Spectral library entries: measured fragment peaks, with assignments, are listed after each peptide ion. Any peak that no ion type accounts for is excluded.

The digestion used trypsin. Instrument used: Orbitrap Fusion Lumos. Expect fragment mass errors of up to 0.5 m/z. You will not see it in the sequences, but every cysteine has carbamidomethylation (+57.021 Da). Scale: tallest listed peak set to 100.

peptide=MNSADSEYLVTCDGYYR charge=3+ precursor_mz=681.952
BEGIN PEAKS
333.23, 34 = b3
558.31, 28 = y4
673.33, 32 = y5
735.31, 13 = b7
772.48, 11 = b14++
833.38, 47 = y6
898.42, 21 = b8
934.40, 100 = y7
1011.45, 11 = b9
1033.49, 47 = y8
1146.58, 15 = y9
1211.68, 16 = b11
END PEAKS
Chance of being right: 95%